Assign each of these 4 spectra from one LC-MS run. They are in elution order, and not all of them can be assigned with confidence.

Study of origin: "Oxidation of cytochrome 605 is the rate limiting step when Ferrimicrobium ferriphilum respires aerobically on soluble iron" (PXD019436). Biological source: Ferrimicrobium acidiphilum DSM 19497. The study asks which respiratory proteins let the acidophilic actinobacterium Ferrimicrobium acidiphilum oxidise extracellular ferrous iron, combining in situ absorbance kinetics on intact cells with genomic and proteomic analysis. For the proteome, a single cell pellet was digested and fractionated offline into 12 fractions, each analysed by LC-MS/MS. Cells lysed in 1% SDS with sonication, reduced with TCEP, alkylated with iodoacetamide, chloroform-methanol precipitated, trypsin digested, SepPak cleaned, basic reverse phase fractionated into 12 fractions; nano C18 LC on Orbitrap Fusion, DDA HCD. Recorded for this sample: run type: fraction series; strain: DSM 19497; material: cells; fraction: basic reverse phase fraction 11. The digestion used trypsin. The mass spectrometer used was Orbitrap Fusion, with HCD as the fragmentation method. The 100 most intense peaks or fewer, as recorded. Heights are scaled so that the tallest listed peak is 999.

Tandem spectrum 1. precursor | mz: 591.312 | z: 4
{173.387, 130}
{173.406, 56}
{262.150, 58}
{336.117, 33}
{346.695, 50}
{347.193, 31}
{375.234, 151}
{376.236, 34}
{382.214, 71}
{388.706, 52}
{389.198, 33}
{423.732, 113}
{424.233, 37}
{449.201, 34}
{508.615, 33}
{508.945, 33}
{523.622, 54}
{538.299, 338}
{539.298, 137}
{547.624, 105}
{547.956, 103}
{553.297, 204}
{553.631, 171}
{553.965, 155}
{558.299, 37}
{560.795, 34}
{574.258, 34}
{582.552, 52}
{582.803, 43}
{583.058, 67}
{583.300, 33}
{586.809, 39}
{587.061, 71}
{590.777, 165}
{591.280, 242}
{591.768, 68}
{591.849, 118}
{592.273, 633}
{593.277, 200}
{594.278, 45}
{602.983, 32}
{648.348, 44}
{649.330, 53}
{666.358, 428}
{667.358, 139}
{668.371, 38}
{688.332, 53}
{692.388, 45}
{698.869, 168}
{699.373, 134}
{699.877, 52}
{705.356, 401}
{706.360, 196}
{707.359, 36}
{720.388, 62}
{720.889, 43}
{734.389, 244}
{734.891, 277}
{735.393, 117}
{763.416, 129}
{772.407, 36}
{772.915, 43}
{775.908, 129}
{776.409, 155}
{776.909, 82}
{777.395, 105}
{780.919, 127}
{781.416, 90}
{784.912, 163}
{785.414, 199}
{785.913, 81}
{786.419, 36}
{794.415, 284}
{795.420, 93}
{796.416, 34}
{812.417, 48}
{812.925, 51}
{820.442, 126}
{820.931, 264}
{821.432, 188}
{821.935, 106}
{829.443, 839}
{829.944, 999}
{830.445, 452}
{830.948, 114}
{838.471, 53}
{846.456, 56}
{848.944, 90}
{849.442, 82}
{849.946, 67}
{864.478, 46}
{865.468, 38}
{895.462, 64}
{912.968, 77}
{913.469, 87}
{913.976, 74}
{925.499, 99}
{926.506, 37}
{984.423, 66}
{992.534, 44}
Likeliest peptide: KQN[Deamidated]GYIPGVRPGQATQQYLSR [90%]; else KQ[Deamidated]NGYIPGVRPGQATQQYLSR [5%]
Too few site-determining ions to place the modification firmly.
Ions assigned for the leading candidate: 262.150 is y2, 375.234 is y3, 538.299 is y4, 666.358 is y5, 794.415 is y6, 895.462 is y7, 780.919 is y14^2+, 829.443 is y15^2+, 553.297 is y15^3+, 705.356 is b6, 698.869 is b13^2+, 734.389 is b14^2+, 784.912 is b15^2+, 848.944 is b16^2+, 912.968 is b17^2+, 648.348 is y5-18, 649.330 is y5-17, 776.409 is y6-18, 777.395 is y6-17, 388.706 is y6-18^2+, 389.198 is y6-17^2+, 772.407 is y14-17^2+, 820.442 is y15-18^2+, 820.931 is y15-17^2+, 574.258 is b5-18, 688.332 is b6-17, 775.908 is b15-18^2+, 586.809 is p-18^4+, 587.061 is p-17^4+, 336.117 is internal N[Deamidated]GY, 449.201 is internal N[Deamidated]GYI, 376.236 is y3 isotope, 539.298 is y4 isotope, 553.631 is y15^3+ isotope, 553.965 is y15^3+ 2nd isotope, 667.358 is y5 isotope, 699.373 is b13^2+ isotope, 699.877 is b13^2+ 2nd isotope, 706.360 is b6 isotope, 707.359 is b6 2nd isotope, 734.891 is b14^2+ isotope, 735.393 is b14^2+ 2nd isotope, 772.915 is y14-17^2+ isotope, 781.416 is y14^2+ isotope, 785.414 is b15^2+ isotope, 785.913 is b15^2+ 2nd isotope, 786.419 is b15^2+ 3rd isotope, 795.420 is y6 isotope, 821.432 is y15-17^2+ isotope, 821.935 is y15-17^2+ 2nd isotope, 829.944 is y15^2+ isotope, 830.445 is y15^2+ 2nd isotope, 830.948 is y15^2+ 3rd isotope, 849.442 is b16^2+ isotope, 849.946 is b16^2+ 2nd isotope, 913.469 is b17^2+ isotope, 913.976 is b17^2+ 2nd isotope

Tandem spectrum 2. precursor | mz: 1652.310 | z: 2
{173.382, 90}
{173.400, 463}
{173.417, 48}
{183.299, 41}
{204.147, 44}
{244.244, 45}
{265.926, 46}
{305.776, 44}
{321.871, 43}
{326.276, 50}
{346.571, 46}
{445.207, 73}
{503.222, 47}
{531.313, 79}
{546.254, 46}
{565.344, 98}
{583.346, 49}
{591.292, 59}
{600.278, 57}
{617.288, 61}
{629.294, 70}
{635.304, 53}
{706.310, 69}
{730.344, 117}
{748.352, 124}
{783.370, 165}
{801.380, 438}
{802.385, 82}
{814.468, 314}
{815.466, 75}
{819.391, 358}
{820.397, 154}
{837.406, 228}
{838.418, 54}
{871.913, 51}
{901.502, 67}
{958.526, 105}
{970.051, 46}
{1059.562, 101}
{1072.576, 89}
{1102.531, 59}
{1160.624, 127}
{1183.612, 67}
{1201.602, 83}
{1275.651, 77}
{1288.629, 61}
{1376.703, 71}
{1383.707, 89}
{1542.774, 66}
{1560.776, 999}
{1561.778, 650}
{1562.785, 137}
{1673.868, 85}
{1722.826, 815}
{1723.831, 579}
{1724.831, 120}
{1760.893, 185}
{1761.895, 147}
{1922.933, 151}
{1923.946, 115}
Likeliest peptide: EMELPALAIPEAYGGAGADSITN[Deamidated]AIMVEELAR [35%]; else EMELPALAIPEAYGGAGADSITNAIMVEELAR isolated at M+1 [5%]
Deamidation and a 13C precursor both add about 1 Da.
Ions assigned for the leading candidate: 503.222 is b4, 600.278 is b5, 1542.774 is b15, 837.406 is b8-18

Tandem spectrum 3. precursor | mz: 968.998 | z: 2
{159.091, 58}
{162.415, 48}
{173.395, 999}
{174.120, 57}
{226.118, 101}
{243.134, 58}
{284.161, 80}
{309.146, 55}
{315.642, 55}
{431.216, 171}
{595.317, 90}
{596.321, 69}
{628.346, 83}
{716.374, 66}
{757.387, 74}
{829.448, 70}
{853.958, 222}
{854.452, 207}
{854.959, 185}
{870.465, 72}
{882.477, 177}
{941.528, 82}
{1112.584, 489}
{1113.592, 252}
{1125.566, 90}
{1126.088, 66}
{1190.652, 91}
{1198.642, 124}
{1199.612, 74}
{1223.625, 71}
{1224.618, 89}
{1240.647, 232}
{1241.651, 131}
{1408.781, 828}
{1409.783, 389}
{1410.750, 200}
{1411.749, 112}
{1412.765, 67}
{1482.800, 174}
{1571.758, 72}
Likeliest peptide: TEPQAGIQPWLNAIDGAR [90%]
Ions assigned: 716.374 is y7, 829.448 is y8, 1112.584 is y10, 1240.647 is y11, 1410.750 is y13, 853.958 is y16^2+, 1223.625 is y11-17, 595.317 is internal PQAGIQ, 159.091 is Imm-W, 596.321 is internal PQAGIQ isotope, 854.452 is y16^2+ isotope, 854.959 is y16^2+ 2nd isotope, 1113.592 is y10 isotope, 1224.618 is y11-17 isotope, 1241.651 is y11 isotope, 1411.749 is y13 isotope

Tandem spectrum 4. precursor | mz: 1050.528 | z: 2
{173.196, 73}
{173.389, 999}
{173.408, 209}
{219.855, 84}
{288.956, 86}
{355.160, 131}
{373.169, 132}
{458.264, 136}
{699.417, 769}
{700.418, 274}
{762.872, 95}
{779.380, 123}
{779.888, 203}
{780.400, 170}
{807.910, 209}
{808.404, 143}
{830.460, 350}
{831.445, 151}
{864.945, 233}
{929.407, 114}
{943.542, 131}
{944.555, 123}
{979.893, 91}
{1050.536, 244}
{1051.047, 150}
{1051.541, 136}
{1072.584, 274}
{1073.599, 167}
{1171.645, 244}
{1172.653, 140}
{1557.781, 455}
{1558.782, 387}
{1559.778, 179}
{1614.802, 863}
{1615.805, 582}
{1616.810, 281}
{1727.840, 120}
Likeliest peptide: N[Deamidated]GSLLGPC[Carbamidomethyl]EVELMPVASLGR [90%]
Ions assigned: 699.417 is y7, 830.460 is y8, 943.542 is y9, 1072.584 is y10, 1171.645 is y11, 1557.781 is y14, 1614.802 is y15, 807.910 is y15^2+, 373.169 is b4, 929.407 is b9, 355.160 is b4-18, 1050.536 is p^2+, 700.418 is y7 isotope, 1051.047 is p^2+ isotope, 1051.541 is p^2+ 2nd isotope, 1172.653 is y11 isotope, 1558.782 is y14 isotope, 1559.778 is y14 2nd isotope, 1615.805 is y15 isotope, 1616.810 is y15 2nd isotope